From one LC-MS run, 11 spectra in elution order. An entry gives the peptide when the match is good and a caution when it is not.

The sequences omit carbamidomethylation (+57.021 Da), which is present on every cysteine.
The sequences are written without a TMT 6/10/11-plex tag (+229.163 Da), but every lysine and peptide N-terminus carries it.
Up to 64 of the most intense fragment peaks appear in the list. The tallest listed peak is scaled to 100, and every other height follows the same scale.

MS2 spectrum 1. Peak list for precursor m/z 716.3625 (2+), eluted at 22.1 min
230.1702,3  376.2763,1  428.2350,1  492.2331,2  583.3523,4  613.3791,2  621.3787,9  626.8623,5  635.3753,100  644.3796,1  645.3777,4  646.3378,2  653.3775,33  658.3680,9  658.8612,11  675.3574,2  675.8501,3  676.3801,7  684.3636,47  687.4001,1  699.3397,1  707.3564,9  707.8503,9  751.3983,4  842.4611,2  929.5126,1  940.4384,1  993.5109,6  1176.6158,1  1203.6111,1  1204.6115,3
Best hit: RNT[Phospho]M[Oxidation]NNK - 90%
Modified residues: phosphorylation on T3 and oxidation on M4
Chemical formula: C49[13C]8H101N16[15N]2O20PS
Calculated mass: 1430.7107 Da
Backbone bonds with an ion: 2 of 6
Order taken from the database: R1-T3, M4-N6
Peak annotations: 376.28 [y1+], 751.40 [y4+], 687.40 [y4-CH4SO+], 583.35 [b3-H3PO4+], 684.36 [precursor-CH4SO++], 707.36 [precursor-H2O++], 707.85 [precursor-NH3++], 230.17 [intact tag]

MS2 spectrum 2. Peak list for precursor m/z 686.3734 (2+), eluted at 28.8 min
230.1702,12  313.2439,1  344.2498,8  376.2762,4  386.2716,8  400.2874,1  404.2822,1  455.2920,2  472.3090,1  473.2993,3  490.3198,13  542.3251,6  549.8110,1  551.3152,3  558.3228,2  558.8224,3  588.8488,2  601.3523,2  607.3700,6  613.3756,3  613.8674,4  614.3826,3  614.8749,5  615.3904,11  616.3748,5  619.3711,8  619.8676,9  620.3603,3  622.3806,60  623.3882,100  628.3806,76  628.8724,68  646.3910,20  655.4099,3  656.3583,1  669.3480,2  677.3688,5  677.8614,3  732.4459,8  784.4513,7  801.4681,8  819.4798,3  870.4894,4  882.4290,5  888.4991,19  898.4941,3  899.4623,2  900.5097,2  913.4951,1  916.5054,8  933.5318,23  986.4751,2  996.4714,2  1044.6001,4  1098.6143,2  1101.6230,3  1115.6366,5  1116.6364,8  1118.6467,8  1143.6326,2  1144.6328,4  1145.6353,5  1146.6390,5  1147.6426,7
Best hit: RS[Phospho]SLENK - 65%; alternatively RSS[Phospho]LENK - 30%
Too few site-determining ions to place the modification firmly.
Peak annotations under the best match: 376.28 [y1+], 490.32 [y2+], 732.45 [y4+], 819.48 [y5+], 986.48 [y6+], 386.27 [b1+], 882.43 [b5+], 996.47 [b6+], 472.31 [y2-H2O+], 601.35 [y3-H2O+], 801.47 [y5-H2O+], 888.50 [y6-H3PO4+], 455.29 [b2-H3PO4+], 542.33 [b3-H3PO4+], 655.41 [b4-H3PO4+], 784.45 [b5-H3PO4+], 898.49 [b6-H3PO4+], 677.37 [precursor-H2O++], 677.86 [precursor-NH3++], 230.17 [intact tag]

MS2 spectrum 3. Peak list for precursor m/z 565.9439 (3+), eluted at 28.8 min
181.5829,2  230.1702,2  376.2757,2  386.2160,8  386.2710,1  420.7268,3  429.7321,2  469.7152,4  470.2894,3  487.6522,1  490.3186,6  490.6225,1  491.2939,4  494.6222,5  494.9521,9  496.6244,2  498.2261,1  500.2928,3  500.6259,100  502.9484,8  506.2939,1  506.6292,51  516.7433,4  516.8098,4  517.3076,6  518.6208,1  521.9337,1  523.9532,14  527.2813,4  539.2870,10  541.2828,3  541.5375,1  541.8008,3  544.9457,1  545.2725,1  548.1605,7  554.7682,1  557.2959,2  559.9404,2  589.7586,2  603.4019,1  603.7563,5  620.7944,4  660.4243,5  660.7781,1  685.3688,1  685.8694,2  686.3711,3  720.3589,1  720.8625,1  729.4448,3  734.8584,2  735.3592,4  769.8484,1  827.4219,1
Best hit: RRCS[Phospho]S[Phospho]GINK - 90%
Modified residues: phosphorylation on S4 and phosphorylation on S5
Chemical formula: C57[13C]8H118N20[15N]2O24P2S
Calculated mass: 1694.8094 Da
Backbone bonds with an ion: 6 of 8
Order taken from the database: R2-S4
Peak annotations: 376.28 [y1+], 490.32 [y2+], 603.40 [y3+], 660.42 [y4+], 827.42 [y5+], 386.27 [b1+], 603.76 [b7++], 660.78 [b8++], 729.44 [y5-H3PO4+], 386.22 [b4-H3PO4++], 469.72 [b5-H3PO4++], 498.23 [b6-H3PO4++], 554.77 [b7-H3PO4++], 559.94 [precursor-H2O+++], 230.17 [intact tag]

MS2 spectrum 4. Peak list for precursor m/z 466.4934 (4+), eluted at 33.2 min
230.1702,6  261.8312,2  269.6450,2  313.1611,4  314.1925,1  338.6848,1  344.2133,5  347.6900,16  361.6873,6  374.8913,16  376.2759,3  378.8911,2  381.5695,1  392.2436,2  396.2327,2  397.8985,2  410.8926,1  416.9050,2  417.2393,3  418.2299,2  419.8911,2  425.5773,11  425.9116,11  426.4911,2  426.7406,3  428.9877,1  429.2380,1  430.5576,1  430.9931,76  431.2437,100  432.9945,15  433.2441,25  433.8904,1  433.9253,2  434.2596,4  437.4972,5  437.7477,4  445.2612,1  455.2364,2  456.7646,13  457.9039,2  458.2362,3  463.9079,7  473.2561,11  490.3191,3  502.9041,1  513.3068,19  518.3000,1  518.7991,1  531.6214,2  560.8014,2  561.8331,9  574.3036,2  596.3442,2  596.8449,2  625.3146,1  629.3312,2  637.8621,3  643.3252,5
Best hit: NETS[Phospho]PLERHNK - 99%
Modified residues: phosphorylation on S4
Chemical formula: C70[13C]8H130N21[15N]2O27P
Calculated mass: 1861.9453 Da
Backbone bonds with an ion: 10 of 10
Order taken from the database: none
Peak annotations: 376.28 [y1+], 490.32 [y2+], 314.19 [y3++], 392.24 [y4++], 261.83 [y4+++], 456.76 [y5++], 513.31 [y6++], 561.83 [y7++], 374.89 [y7+++], 430.56 [y8+++], 344.21 [b1+], 473.26 [b2+], 574.30 [b3+], 596.34 [y8-H3PO4++], 643.33 [b4-H3PO4+], 445.26 [a2+], 230.17 [intact tag], 596.84 [y8-H3PO4++ isotope]

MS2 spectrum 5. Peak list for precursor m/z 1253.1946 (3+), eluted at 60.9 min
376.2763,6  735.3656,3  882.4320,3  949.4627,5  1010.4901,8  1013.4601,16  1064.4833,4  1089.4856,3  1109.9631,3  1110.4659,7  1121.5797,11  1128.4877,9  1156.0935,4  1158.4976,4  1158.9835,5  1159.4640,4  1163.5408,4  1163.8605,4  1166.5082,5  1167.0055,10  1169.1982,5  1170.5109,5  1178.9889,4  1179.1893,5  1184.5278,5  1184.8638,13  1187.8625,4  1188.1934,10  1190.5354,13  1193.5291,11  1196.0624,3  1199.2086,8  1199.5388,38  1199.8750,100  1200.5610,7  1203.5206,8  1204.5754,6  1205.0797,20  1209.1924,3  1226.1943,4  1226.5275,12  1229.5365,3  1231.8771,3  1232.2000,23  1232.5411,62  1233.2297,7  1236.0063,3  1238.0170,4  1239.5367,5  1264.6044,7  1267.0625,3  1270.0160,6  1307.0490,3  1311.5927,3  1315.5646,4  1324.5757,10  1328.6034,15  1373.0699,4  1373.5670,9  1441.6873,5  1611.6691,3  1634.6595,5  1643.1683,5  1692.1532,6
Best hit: GGYNNFQCS[Phospho]NENNNEQHITVDNTCM[Oxidation]DK - 90%
Modified residues: phosphorylation on S9 and oxidation on M25
Chemical formula: C143[13C]8H232N43[15N]2O59PS3
Calculated mass: 3756.5646 Da
Backbone bonds with an ion: 10 of 26
Order taken from the database: G1-N5, S9-E11, N12-H17, T19-V20, N22-D26
Peak annotations: 376.28 [y1+], 1013.46 [y6+], 1128.49 [y7+], 1328.60 [y9+], 1441.69 [y10+], 1089.49 [y16++], 735.37 [b5+], 882.43 [b6+], 1010.49 [b7+], 1170.51 [b8+], 1373.07 [b21++], 949.46 [y6-CH4SO+], 1064.48 [y7-CH4SO+], 1264.60 [y9-CH4SO+], 1239.54 [b9-H3PO4+], 1109.96 [b17-H3PO4++], 1166.51 [b18-H3PO4++], 1307.05 [b20-NH3++], 1110.47 [b17-H3PO4++ isotope], 1167.01 [b18-H3PO4++ isotope], 1373.57 [b21++ isotope]

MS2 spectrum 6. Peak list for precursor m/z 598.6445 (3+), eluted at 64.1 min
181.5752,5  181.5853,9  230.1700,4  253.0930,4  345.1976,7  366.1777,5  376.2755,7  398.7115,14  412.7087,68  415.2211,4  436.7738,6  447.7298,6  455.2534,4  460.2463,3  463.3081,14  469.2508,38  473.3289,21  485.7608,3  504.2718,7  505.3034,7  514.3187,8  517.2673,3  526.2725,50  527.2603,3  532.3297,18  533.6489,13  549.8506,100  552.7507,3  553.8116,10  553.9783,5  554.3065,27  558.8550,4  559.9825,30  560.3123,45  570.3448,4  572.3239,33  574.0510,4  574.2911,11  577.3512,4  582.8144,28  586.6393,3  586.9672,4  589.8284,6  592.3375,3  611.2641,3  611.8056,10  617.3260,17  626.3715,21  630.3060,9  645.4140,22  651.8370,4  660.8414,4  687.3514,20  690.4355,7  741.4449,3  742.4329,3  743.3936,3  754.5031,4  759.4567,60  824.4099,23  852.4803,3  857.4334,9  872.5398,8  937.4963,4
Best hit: INDDHINIS[Phospho]SK - 98%
Modified residues: phosphorylation on S9
Chemical formula: C68[13C]8H127N18[15N]2O27P
Calculated mass: 1792.9126 Da
Backbone bonds with an ion: 8 of 10
Order taken from the database: I1-D3
Peak annotations: 376.28 [y1+], 463.31 [y2+], 630.31 [y3+], 743.39 [y4+], 857.43 [y5+], 485.76 [y6++], 611.81 [y8++], 572.32 [b3+], 687.35 [b4+], 824.41 [b5+], 412.71 [b5++], 937.50 [b6+], 469.25 [b6++], 526.27 [b7++], 582.81 [b8++], 532.33 [y3-H3PO4+], 645.41 [y4-H3PO4+], 759.46 [y5-H3PO4+], 872.54 [y6-H3PO4+], 436.77 [y6-H3PO4++], 505.30 [y7-H3PO4++], 460.25 [b6-H2O++], 517.27 [b7-H2O++], 617.33 [b9-H3PO4++], 660.84 [b10-H3PO4++], 253.09 [DH internal], 366.18 [DHI internal], 230.17 [intact tag]

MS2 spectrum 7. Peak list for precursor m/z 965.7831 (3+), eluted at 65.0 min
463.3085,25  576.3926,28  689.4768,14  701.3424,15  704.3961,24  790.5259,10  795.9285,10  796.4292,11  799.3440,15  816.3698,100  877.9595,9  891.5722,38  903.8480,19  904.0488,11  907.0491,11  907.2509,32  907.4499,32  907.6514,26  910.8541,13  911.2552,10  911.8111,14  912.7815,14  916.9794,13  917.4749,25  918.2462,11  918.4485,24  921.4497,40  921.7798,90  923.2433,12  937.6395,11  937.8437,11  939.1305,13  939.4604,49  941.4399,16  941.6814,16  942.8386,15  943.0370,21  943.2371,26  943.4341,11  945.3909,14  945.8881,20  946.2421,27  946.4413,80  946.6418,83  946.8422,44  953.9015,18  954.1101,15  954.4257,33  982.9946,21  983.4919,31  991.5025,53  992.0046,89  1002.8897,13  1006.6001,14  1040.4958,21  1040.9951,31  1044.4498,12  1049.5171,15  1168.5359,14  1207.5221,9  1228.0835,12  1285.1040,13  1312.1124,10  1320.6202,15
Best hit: NNNEDNNYNS[Phospho]MNRDTTIISK - 99%
Modified residues: phosphorylation on S10
Chemical formula: C109[13C]8H190N33[15N]2O46PS
Calculated mass: 2894.3272 Da
Backbone bonds with an ion: 11 of 19
Order taken from the database: N1-E4, N9-S10, M11-R13, S19-K20
Peak annotations: 463.31 [y2+], 576.39 [y3+], 689.48 [y4+], 790.53 [y5+], 891.57 [y6+], 1006.60 [y7+], 704.40 [y10++], 1040.50 [y15++], 701.34 [b4+], 816.37 [b5+], 1044.45 [b7+], 1207.52 [b8+], 1002.89 [b14++], 795.93 [y12-H3PO4++], 991.50 [y15-H3PO4++], 799.34 [b5-NH3+], 953.90 [b14-H3PO4++], 796.43 [y12-H3PO4++ isotope], 992.00 [y15-H3PO4++ isotope], 1041.00 [y15++ isotope]

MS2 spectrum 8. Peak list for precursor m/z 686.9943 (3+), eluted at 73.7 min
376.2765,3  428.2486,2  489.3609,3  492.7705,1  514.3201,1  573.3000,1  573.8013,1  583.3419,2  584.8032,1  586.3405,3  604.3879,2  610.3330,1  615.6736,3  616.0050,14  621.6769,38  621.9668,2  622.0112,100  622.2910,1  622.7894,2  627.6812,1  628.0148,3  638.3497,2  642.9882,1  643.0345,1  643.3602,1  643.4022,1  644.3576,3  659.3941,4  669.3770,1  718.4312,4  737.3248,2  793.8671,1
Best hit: NGLS[Phospho]INS[Phospho]EHNDLK - 90%
Modified residues: phosphorylation on S4 and phosphorylation on S7
Chemical formula: C75[13C]8H139N21[15N]2O33P2
Calculated mass: 2057.9590 Da
Backbone bonds with an ion: 7 of 12
Order taken from the database: N1-L3, S4-S7
Peak annotations: 376.28 [y1+], 489.36 [y2+], 604.39 [y3+], 718.43 [y4+], 428.25 [y5++], 492.77 [y6++], 514.32 [b3+], 583.34 [b4-H3PO4+], 622.29 [b9-H3PO4++], 622.79 [b9-H3PO4++ isotope]

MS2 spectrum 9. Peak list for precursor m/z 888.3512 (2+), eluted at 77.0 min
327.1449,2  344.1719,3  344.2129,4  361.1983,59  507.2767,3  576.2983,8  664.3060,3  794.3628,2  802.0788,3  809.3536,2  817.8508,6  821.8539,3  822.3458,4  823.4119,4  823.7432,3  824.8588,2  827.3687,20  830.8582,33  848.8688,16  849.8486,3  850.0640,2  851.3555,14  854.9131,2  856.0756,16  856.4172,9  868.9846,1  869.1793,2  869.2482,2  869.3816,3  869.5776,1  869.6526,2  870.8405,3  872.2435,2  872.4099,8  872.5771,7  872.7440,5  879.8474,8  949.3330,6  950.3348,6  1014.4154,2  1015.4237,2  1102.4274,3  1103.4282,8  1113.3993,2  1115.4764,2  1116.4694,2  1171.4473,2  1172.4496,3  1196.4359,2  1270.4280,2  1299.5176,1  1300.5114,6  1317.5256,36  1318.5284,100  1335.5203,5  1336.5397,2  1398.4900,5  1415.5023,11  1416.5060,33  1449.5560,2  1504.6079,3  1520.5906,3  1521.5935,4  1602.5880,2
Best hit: NYS[Phospho]CDYTSDWR - 99%
Modified residues: phosphorylation on S3
Chemical formula: C70[13C]4H104N18[15N]O28PS
Calculated mass: 1774.6861 Da
Backbone bonds with an ion: 6 of 10
Order taken from the database: C4-D5, T7-D9, W10-R11
Peak annotations: 361.20 [y2+], 664.31 [y5+], 827.37 [y6+], 1102.43 [y8+], 344.21 [b1+], 507.28 [b2+], 949.33 [b5+], 1415.50 [b9+], 344.17 [y2-NH3+], 809.35 [y6-H2O+], 1171.45 [y9-H3PO4+], 576.30 [b3-H3PO4+], 851.36 [b5-H3PO4+], 1014.42 [b6-H3PO4+], 1115.48 [b7-H3PO4+], 1317.53 [b9-H3PO4+], 950.33 [b5+ isotope]

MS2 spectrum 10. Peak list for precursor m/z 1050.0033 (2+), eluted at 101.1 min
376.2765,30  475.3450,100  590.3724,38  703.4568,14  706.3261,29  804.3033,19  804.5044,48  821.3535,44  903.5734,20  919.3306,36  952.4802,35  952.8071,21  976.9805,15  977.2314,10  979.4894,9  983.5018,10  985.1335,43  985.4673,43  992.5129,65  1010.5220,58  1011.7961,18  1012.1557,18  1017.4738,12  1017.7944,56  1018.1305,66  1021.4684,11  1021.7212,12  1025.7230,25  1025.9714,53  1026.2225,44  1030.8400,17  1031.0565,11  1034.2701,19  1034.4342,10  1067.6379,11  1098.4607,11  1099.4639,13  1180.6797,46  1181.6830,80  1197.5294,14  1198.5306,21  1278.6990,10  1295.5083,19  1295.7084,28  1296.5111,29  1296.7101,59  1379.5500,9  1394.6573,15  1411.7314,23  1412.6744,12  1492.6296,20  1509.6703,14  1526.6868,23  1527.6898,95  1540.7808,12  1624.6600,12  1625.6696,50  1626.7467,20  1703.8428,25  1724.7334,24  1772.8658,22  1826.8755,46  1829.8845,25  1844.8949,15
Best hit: S[Phospho]YEDDNYVTIDVK - 99%
Modified residues: phosphorylation on S1
Chemical formula: C84[13C]8H142N17[15N]2O34P
Calculated mass: 2097.9913 Da
Backbone bonds with an ion: 8 of 12
Order taken from the database: S1-D4, N6-Y7
Peak annotations: 376.28 [y1+], 475.35 [y2+], 590.37 [y3+], 703.46 [y4+], 804.50 [y5+], 903.57 [y6+], 1180.68 [y8+], 1295.71 [y9+], 804.30 [b4+], 919.33 [b5+], 1295.51 [b8+], 1624.66 [b11+], 706.33 [b4-H3PO4+], 821.35 [b5-H3PO4+], 1098.46 [b7-H3PO4+], 1197.53 [b8-H3PO4+], 1526.69 [b11-H3PO4+], 1099.46 [b7-H3PO4+ isotope], 1296.51 [b8+ isotope]

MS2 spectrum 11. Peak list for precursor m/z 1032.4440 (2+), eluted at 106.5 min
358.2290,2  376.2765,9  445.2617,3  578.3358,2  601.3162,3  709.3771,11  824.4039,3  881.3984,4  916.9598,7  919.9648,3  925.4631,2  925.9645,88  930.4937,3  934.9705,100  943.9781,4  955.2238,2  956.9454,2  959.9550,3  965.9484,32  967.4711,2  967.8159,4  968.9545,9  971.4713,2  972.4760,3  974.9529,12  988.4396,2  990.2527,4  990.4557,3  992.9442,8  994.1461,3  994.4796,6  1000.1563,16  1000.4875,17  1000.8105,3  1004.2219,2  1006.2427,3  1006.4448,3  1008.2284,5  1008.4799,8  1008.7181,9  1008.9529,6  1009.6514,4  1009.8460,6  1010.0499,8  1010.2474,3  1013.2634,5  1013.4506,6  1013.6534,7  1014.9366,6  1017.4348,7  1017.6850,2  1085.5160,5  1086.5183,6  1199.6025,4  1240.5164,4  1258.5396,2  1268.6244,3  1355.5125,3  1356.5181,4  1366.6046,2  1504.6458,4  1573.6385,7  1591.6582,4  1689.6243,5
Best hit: QSSS[Phospho]S[Phospho]LNFDMSDK - 45%; alternatively QSS[Phospho]SS[Phospho]LNFDMSDK - 40%
Too few site-determining ions to place the modification firmly.
Peak annotations under the best match: 376.28 [y1+], 578.34 [y3+], 709.38 [y4+], 824.40 [y5+], 971.47 [y6+], 1085.52 [y7+], 358.23 [b1+], 445.26 [b2+], 1355.51 [b9+], 1689.62 [y12-NH3+], 601.32 [b4-H3PO4+], 881.40 [b6-H3PO4+], 1086.52 [y7+ isotope], 1356.52 [b9+ isotope]

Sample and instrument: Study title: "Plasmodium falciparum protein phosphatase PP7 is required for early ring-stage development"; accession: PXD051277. The sample analysed here came from Plasmodium falciparum 3D7. Recorded for this sample: strain: 3D7 DiCre PP7-HA:loxP; material: schizonts (saponin-lysed parasite pellet); medium: RPMI 1640 with Albumax II in human erythrocytes; extract: SMOAC phosphopeptide enrichment, basic reversed-phase fractionation; tmt channels: vehicle (DMSO) vs rapamycin-induced PP7 disruption, 5 each; fraction: fraction 4. Cleavage enzyme: trypsin. How were the spectra acquired? On Orbitrap Eclipse, using CID.